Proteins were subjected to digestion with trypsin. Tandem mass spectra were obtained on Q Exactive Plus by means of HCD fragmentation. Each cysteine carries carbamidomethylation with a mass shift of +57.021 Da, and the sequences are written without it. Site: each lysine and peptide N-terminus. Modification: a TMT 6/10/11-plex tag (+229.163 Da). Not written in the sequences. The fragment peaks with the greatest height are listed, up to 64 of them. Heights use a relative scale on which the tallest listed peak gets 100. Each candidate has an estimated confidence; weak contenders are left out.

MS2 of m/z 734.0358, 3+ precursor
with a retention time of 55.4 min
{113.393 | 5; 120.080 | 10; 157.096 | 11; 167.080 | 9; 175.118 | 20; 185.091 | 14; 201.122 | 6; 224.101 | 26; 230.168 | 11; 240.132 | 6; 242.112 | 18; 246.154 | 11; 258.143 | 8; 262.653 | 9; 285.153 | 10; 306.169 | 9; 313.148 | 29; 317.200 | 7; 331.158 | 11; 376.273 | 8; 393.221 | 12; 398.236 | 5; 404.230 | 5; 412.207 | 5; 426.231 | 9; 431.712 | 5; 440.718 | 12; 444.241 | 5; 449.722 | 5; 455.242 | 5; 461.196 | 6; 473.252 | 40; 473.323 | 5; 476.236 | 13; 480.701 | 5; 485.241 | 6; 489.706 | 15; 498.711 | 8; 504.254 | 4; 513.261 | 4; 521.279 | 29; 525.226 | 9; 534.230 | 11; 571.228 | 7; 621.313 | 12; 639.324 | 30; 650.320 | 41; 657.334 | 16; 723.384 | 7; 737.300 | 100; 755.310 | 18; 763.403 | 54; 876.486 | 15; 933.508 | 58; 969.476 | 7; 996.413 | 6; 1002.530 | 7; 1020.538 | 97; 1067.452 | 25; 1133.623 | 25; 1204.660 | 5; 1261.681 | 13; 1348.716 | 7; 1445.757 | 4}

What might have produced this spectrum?
SSS(ph)PSPSGALSGLLEQFAR
Probability: 0.95
Competing matches: none

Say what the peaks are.
737.300 [b5-H2O], 1020.538 [y9], 933.508 [y8], 763.403 [y6], 650.320 [y5], 473.252 [b3-H3PO4], 313.148 [internal PSGA], 521.279 [y4], 224.101 [internal PSG-H2O], 1133.623 [y10], 1067.452 [b9], 175.118 [y1], 242.112 [internal PSG], 755.310 [b5], 657.334 [b5-H3PO4], 876.486 [y7], 185.091 [internal PS], 1261.681 [y12], 393.221 [y3], 246.154 [y2], 157.096 [internal PS-CO], 230.168 [cleaved tag], 120.080 [imm F], 167.080 [internal PS-H2O], 426.231 [internal PSGAL], 258.143 [internal LSG], 317.200 [b1], 969.476 [b9-H3PO4], 571.228 [b3], 723.384 [y14^2], 1002.530 [y9-H2O], 1348.716 [y13], 201.122 [internal LS], 996.413 [b8], 240.132 [internal LSG-H2O], 1204.660 [y11], 404.230 [b2], 1445.757 [y14], 513.261 [internal PSGALS], 504.254 [y4-NH3]

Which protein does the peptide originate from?
Myotubularin-related protein 14 (mtmr14, E7F0C5), residues 601 to 619.

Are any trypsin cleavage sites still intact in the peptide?
No.